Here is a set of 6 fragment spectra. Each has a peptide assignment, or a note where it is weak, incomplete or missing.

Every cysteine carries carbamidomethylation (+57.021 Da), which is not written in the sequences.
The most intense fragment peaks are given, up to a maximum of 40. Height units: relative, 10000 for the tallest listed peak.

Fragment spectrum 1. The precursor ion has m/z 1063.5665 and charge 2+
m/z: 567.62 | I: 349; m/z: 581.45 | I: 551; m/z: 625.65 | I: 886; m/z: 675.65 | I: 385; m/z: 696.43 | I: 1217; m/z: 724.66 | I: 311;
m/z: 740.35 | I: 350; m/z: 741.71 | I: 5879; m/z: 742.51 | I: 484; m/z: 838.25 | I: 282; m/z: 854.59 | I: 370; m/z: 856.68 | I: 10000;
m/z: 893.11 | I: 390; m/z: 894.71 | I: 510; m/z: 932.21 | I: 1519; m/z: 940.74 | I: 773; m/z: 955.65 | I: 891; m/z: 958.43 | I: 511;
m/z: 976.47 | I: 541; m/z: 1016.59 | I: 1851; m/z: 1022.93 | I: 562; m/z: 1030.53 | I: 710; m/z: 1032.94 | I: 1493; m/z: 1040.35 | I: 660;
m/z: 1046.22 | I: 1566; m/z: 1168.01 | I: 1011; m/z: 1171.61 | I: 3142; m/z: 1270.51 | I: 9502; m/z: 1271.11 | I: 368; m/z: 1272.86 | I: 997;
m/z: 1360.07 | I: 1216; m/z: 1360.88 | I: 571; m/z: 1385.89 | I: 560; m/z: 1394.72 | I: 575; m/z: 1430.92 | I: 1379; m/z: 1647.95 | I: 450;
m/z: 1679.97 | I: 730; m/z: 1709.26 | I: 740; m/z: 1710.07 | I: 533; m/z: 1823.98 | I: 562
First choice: (+42.01)-LLEAQVASGFLVDPLNNQR
Match probability: 0.40
Other contenders: nothing close
Peak identities:
m/z: 567.62 | I: 349 <n/a>; m/z: 581.45 | I: 551 <n/a>; m/z: 625.65 | I: 886 <n/a>; m/z: 675.65 | I: 385 <n/a>; m/z: 696.43 | I: 1217 <b6>; m/z: 724.66 | I: 311 <y6-NH3>;
m/z: 740.35 | I: 350 <n/a>; m/z: 741.71 | I: 5879 <y6>; m/z: 742.51 | I: 484 <y6 isotope>; m/z: 838.25 | I: 282 <n/a>; m/z: 854.59 | I: 370 <b8>; m/z: 856.68 | I: 10000 <y7>;
m/z: 893.11 | I: 390 <n/a>; m/z: 894.71 | I: 510 <b9-NH3>; m/z: 932.21 | I: 1519 <n/a>; m/z: 940.74 | I: 773 <n/a>; m/z: 955.65 | I: 891 <y8>; m/z: 958.43 | I: 511 <n/a>;
m/z: 976.47 | I: 541 <n/a>; m/z: 1016.59 | I: 1851 <n/a>; m/z: 1022.93 | I: 562 <n/a>; m/z: 1030.53 | I: 710 <n/a>; m/z: 1032.94 | I: 1493 <n/a>; m/z: 1040.35 | I: 660 <n/a>;
m/z: 1046.22 | I: 1566 <n/a>; m/z: 1168.01 | I: 1011 <n/a>; m/z: 1171.61 | I: 3142 <b11>; m/z: 1270.51 | I: 9502 <b12>; m/z: 1271.11 | I: 368 <n/a>; m/z: 1272.86 | I: 997 <y11>;
m/z: 1360.07 | I: 1216 <y12>; m/z: 1360.88 | I: 571 <y12 isotope>; m/z: 1385.89 | I: 560 <b13>; m/z: 1394.72 | I: 575 <n/a>; m/z: 1430.92 | I: 1379 <y13>; m/z: 1647.95 | I: 450 <n/a>;
m/z: 1679.97 | I: 730 <n/a>; m/z: 1709.26 | I: 740 <n/a>; m/z: 1710.07 | I: 533 <n/a>; m/z: 1823.98 | I: 562 <b17>

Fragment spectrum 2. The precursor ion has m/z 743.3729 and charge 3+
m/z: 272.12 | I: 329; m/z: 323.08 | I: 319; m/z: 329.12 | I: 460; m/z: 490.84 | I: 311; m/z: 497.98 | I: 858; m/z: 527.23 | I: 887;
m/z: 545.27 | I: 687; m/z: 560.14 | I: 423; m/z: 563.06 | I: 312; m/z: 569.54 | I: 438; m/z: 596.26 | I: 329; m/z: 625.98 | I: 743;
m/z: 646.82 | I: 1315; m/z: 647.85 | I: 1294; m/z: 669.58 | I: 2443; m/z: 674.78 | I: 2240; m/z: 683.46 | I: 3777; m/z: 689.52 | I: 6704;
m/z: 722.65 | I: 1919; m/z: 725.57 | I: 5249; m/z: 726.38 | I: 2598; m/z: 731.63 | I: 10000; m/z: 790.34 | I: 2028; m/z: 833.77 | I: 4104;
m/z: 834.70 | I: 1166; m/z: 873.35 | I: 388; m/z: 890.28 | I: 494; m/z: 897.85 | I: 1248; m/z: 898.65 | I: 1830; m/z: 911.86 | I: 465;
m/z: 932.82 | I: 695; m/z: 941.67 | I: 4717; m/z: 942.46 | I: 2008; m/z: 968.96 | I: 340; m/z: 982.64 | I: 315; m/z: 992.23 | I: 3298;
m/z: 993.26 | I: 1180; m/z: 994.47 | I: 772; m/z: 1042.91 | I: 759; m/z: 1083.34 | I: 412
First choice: SGTTSESGALSLE(+14.02)PSHIGDLQK
Match probability: 0.85
Other contenders: nothing close
Peak identities:
m/z: 272.12 | I: 329 <n/a>; m/z: 323.08 | I: 319 <n/a>; m/z: 329.12 | I: 460 <b4-H2O>; m/z: 490.84 | I: 311 <n/a>; m/z: 497.98 | I: 858 <y9++>; m/z: 527.23 | I: 887 <y15+++>;
m/z: 545.27 | I: 687 <b6-H2O>; m/z: 560.14 | I: 423 <y5>; m/z: 563.06 | I: 312 <b6>; m/z: 569.54 | I: 438 <y10++>; m/z: 596.26 | I: 329 <n/a>; m/z: 625.98 | I: 743 <y11++>;
m/z: 646.82 | I: 1315 <n/a>; m/z: 647.85 | I: 1294 <n/a>; m/z: 669.58 | I: 2443 <y12++>; m/z: 674.78 | I: 2240 <n/a>; m/z: 683.46 | I: 3777 <n/a>; m/z: 689.52 | I: 6704 <n/a>;
m/z: 722.65 | I: 1919 <n/a>; m/z: 725.57 | I: 5249 <y13++>; m/z: 726.38 | I: 2598 <n/a>; m/z: 731.63 | I: 10000 <n/a>; m/z: 790.34 | I: 2028 <y15++>; m/z: 833.77 | I: 4104 <y16++>;
m/z: 834.70 | I: 1166 <n/a>; m/z: 873.35 | I: 388 <b10-H2O>; m/z: 890.28 | I: 494 <n/a>; m/z: 897.85 | I: 1248 <y17++>; m/z: 898.65 | I: 1830 <n/a>; m/z: 911.86 | I: 465 <n/a>;
m/z: 932.82 | I: 695 <n/a>; m/z: 941.67 | I: 4717 <y18++>; m/z: 942.46 | I: 2008 <n/a>; m/z: 968.96 | I: 340 <n/a>; m/z: 982.64 | I: 315 <n/a>; m/z: 992.23 | I: 3298 <y19++>;
m/z: 993.26 | I: 1180 <n/a>; m/z: 994.47 | I: 772 <n/a>; m/z: 1042.91 | I: 759 <y20++>; m/z: 1083.34 | I: 412 <n/a>

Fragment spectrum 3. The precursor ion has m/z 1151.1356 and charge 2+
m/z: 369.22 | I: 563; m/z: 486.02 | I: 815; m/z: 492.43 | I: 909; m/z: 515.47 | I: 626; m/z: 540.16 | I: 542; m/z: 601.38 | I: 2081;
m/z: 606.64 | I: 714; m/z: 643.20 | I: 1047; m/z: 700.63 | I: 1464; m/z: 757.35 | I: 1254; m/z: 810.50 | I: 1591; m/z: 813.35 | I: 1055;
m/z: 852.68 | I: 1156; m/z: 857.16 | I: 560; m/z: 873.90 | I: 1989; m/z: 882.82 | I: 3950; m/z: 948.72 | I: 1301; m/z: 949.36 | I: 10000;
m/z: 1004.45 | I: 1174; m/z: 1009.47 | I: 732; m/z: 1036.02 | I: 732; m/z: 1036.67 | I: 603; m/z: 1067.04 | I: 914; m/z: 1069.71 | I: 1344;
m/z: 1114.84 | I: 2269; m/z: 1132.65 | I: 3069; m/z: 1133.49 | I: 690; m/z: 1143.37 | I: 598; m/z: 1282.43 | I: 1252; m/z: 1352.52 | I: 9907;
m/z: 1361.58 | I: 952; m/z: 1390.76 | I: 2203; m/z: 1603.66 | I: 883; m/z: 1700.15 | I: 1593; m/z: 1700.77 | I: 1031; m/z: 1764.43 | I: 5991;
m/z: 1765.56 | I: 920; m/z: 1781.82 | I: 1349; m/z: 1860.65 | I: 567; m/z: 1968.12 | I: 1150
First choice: YFILPDSLPLDTLLVDVE(+14.02)PK
Match probability: 0.35
Other contenders: nothing close
Peak identities:
m/z: 369.22 | I: 563 <y3-H2O>; m/z: 486.02 | I: 815 <y4>; m/z: 492.43 | I: 909 <n/a>; m/z: 515.47 | I: 626 <n/a>; m/z: 540.16 | I: 542 <n/a>; m/z: 601.38 | I: 2081 <y5>;
m/z: 606.64 | I: 714 <n/a>; m/z: 643.20 | I: 1047 <n/a>; m/z: 700.63 | I: 1464 <n/a>; m/z: 757.35 | I: 1254 <n/a>; m/z: 810.50 | I: 1591 <n/a>; m/z: 813.35 | I: 1055 <y7>;
m/z: 852.68 | I: 1156 <n/a>; m/z: 857.16 | I: 560 <n/a>; m/z: 873.90 | I: 1989 <y16-H2O++>; m/z: 882.82 | I: 3950 <y16++>; m/z: 948.72 | I: 1301 <n/a>; m/z: 949.36 | I: 10000 <b8>;
m/z: 1004.45 | I: 1174 <n/a>; m/z: 1009.47 | I: 732 <y9-H2O>; m/z: 1036.02 | I: 732 <n/a>; m/z: 1036.67 | I: 603 <n/a>; m/z: 1067.04 | I: 914 <n/a>; m/z: 1069.71 | I: 1344 <y19++>;
m/z: 1114.84 | I: 2269 <n/a>; m/z: 1132.65 | I: 3069 <n/a>; m/z: 1133.49 | I: 690 <n/a>; m/z: 1143.37 | I: 598 <n/a>; m/z: 1282.43 | I: 1252 <n/a>; m/z: 1352.52 | I: 9907 <y12>;
m/z: 1361.58 | I: 952 <n/a>; m/z: 1390.76 | I: 2203 <n/a>; m/z: 1603.66 | I: 883 <n/a>; m/z: 1700.15 | I: 1593 <n/a>; m/z: 1700.77 | I: 1031 <b15>; m/z: 1764.43 | I: 5991 <n/a>;
m/z: 1765.56 | I: 920 <n/a>; m/z: 1781.82 | I: 1349 <n/a>; m/z: 1860.65 | I: 567 <n/a>; m/z: 1968.12 | I: 1150 <n/a>

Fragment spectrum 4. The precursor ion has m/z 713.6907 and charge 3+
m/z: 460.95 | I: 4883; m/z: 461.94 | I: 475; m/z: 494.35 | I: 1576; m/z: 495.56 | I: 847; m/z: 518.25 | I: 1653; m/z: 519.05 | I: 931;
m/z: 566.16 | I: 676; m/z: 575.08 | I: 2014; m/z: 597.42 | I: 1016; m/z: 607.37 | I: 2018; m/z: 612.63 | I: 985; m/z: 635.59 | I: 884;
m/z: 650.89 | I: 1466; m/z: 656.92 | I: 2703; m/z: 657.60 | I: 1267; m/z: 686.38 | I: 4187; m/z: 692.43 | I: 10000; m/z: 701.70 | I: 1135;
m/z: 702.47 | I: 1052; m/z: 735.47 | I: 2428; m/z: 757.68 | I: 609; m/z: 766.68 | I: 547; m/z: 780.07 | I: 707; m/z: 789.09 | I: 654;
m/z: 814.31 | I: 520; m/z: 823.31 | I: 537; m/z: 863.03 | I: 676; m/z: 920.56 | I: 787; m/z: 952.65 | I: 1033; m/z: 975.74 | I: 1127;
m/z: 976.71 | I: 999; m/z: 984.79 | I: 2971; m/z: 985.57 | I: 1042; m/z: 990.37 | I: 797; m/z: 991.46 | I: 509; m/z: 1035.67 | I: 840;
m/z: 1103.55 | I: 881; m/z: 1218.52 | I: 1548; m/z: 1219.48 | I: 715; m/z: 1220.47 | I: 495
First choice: AVDEM(+15.99)NGKELN(+0.98)GKQIYVGR picked at isotope +1
Match probability: 0.60
Other contenders: nothing close
Peak identities:
m/z: 460.95 | I: 4883 <y8++>; m/z: 461.94 | I: 475 <n/a>; m/z: 494.35 | I: 1576 <y4>; m/z: 495.56 | I: 847 <n/a>; m/z: 518.25 | I: 1653 <y9++>; m/z: 519.05 | I: 931 <n/a>;
m/z: 566.16 | I: 676 <n/a>; m/z: 575.08 | I: 2014 <y10++>; m/z: 597.42 | I: 1016 <n/a>; m/z: 607.37 | I: 2018 <y5>; m/z: 612.63 | I: 985 <n/a>; m/z: 635.59 | I: 884 <n/a>;
m/z: 650.89 | I: 1466 <n/a>; m/z: 656.92 | I: 2703 <y17+++>; m/z: 657.60 | I: 1267 <n/a>; m/z: 686.38 | I: 4187 <n/a>; m/z: 692.43 | I: 10000 <n/a>; m/z: 701.70 | I: 1135 <n/a>;
m/z: 702.47 | I: 1052 <n/a>; m/z: 735.47 | I: 2428 <y6>; m/z: 757.68 | I: 609 <n/a>; m/z: 766.68 | I: 547 <b14++>; m/z: 780.07 | I: 707 <y14-H2O++>; m/z: 789.09 | I: 654 <y14++>;
m/z: 814.31 | I: 520 <n/a>; m/z: 823.31 | I: 537 <n/a>; m/z: 863.03 | I: 676 <n/a>; m/z: 920.56 | I: 787 <y8>; m/z: 952.65 | I: 1033 <n/a>; m/z: 975.74 | I: 1127 <y17-H2O++>;
m/z: 976.71 | I: 999 <n/a>; m/z: 984.79 | I: 2971 <y17++>; m/z: 985.57 | I: 1042 <n/a>; m/z: 990.37 | I: 797 <b9>; m/z: 991.46 | I: 509 <b9 isotope>; m/z: 1035.67 | I: 840 <y9>;
m/z: 1103.55 | I: 881 <b10>; m/z: 1218.52 | I: 1548 <b11>; m/z: 1219.48 | I: 715 <b11 isotope>; m/z: 1220.47 | I: 495 <n/a>

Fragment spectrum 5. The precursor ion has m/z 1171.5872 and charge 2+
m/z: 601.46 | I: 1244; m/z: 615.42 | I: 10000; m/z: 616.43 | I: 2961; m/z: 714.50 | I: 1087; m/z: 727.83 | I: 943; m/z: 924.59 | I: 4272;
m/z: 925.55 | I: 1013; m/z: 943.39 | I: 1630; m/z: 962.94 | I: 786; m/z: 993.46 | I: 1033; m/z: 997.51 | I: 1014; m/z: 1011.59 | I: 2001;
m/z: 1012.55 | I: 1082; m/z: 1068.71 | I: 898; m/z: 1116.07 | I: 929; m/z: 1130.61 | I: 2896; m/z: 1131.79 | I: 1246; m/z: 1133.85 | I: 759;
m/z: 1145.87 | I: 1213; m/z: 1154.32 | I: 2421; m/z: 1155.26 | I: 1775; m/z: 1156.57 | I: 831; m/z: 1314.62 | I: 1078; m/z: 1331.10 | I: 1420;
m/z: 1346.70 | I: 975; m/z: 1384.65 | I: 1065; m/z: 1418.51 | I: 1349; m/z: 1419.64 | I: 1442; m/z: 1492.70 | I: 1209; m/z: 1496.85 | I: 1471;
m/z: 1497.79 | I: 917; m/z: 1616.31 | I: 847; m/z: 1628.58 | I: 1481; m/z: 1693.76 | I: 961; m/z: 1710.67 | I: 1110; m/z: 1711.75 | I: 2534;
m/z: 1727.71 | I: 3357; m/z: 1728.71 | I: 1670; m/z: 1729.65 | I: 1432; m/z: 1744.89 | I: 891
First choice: QLM(+15.99)NQSQNEELSPLVPVE(+14.02)TR
Match probability: 0.35
Other contenders: nothing close
Peak identities:
m/z: 601.46 | I: 1244 <n/a>; m/z: 615.42 | I: 10000 <y5>; m/z: 616.43 | I: 2961 <y5 isotope>; m/z: 714.50 | I: 1087 <y6>; m/z: 727.83 | I: 943 <n/a>; m/z: 924.59 | I: 4272 <y8>;
m/z: 925.55 | I: 1013 <y8 isotope>; m/z: 943.39 | I: 1630 <b8-NH3>; m/z: 962.94 | I: 786 <n/a>; m/z: 993.46 | I: 1033 <y9-H2O>; m/z: 997.51 | I: 1014 <n/a>; m/z: 1011.59 | I: 2001 <y9>;
m/z: 1012.55 | I: 1082 <y9 isotope>; m/z: 1068.71 | I: 898 <n/a>; m/z: 1116.07 | I: 929 <n/a>; m/z: 1130.61 | I: 2896 <n/a>; m/z: 1131.79 | I: 1246 <n/a>; m/z: 1133.85 | I: 759 <n/a>;
m/z: 1145.87 | I: 1213 <n/a>; m/z: 1154.32 | I: 2421 <n/a>; m/z: 1155.26 | I: 1775 <n/a>; m/z: 1156.57 | I: 831 <n/a>; m/z: 1314.62 | I: 1078 <b11-NH3>; m/z: 1331.10 | I: 1420 <n/a>;
m/z: 1346.70 | I: 975 <n/a>; m/z: 1384.65 | I: 1065 <n/a>; m/z: 1418.51 | I: 1349 <b12>; m/z: 1419.64 | I: 1442 <b12 isotope>; m/z: 1492.70 | I: 1209 <n/a>; m/z: 1496.85 | I: 1471 <y13>;
m/z: 1497.79 | I: 917 <y13 isotope>; m/z: 1616.31 | I: 847 <n/a>; m/z: 1628.58 | I: 1481 <b14>; m/z: 1693.76 | I: 961 <y15-H2O>; m/z: 1710.67 | I: 1110 <b15-NH3>; m/z: 1711.75 | I: 2534 <y15>;
m/z: 1727.71 | I: 3357 <b15>; m/z: 1728.71 | I: 1670 <b15 isotope>; m/z: 1729.65 | I: 1432 <n/a>; m/z: 1744.89 | I: 891 <n/a>

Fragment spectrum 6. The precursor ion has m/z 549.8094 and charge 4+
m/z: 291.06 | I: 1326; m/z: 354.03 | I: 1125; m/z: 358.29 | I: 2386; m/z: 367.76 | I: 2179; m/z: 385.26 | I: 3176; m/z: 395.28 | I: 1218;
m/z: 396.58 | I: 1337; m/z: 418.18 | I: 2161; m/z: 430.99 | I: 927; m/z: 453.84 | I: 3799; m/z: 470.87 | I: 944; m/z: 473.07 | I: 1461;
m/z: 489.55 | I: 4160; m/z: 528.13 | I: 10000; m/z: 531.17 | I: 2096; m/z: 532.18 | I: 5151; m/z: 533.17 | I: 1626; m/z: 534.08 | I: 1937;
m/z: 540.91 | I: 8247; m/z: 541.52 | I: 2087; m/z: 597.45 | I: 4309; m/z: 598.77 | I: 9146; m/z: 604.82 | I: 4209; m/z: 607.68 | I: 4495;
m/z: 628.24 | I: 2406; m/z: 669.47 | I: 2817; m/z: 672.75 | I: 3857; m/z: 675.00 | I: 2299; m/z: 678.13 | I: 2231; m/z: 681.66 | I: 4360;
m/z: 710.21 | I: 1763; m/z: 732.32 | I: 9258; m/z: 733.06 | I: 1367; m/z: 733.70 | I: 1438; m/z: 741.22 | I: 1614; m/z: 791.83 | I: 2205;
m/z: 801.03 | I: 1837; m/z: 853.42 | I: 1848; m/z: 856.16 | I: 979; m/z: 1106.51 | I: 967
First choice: RLDLVHTAALM(+31.99)LDKNNLVK
Match probability: 0.90
Other contenders: nothing close
Peak identities:
m/z: 291.06 | I: 1326 <n/a>; m/z: 354.03 | I: 1125 <n/a>; m/z: 358.29 | I: 2386 <n/a>; m/z: 367.76 | I: 2179 <b6++>; m/z: 385.26 | I: 3176 <b3>; m/z: 395.28 | I: 1218 <n/a>;
m/z: 396.58 | I: 1337 <n/a>; m/z: 418.18 | I: 2161 <b7++>; m/z: 430.99 | I: 927 <y11+++>; m/z: 453.84 | I: 3799 <b8++>; m/z: 470.87 | I: 944 <n/a>; m/z: 473.07 | I: 1461 <n/a>;
m/z: 489.55 | I: 4160 <b9++>; m/z: 528.13 | I: 10000 <n/a>; m/z: 531.17 | I: 2096 <n/a>; m/z: 532.18 | I: 5151 <n/a>; m/z: 533.17 | I: 1626 <n/a>; m/z: 534.08 | I: 1937 <y14+++>;
m/z: 540.91 | I: 8247 <n/a>; m/z: 541.52 | I: 2087 <n/a>; m/z: 597.45 | I: 4309 <b5>; m/z: 598.77 | I: 9146 <n/a>; m/z: 604.82 | I: 4209 <y16+++>; m/z: 607.68 | I: 4495 <n/a>;
m/z: 628.24 | I: 2406 <n/a>; m/z: 669.47 | I: 2817 <n/a>; m/z: 672.75 | I: 3857 <n/a>; m/z: 675.00 | I: 2299 <b12-H2O++ or y18-H2O+++>; m/z: 678.13 | I: 2231 <n/a>; m/z: 681.66 | I: 4360 <y12++>;
m/z: 710.21 | I: 1763 <n/a>; m/z: 732.32 | I: 9258 <y13++ or b13-H2O++>; m/z: 733.06 | I: 1367 <n/a>; m/z: 733.70 | I: 1438 <n/a>; m/z: 741.22 | I: 1614 <b13++>; m/z: 791.83 | I: 2205 <n/a>;
m/z: 801.03 | I: 1837 <n/a>; m/z: 853.42 | I: 1848 <b15-H2O++>; m/z: 856.16 | I: 979 <n/a>; m/z: 1106.51 | I: 967 <y9>

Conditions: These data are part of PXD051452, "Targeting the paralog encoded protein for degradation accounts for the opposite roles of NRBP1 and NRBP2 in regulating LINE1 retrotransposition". The sample originates from Homo sapiens. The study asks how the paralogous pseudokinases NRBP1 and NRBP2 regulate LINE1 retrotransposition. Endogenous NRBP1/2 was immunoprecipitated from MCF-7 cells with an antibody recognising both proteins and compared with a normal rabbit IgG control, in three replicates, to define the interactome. The protein sample was treated with trypsin for digestion. The fragment scans are low resolution (about ±0.5 m/z).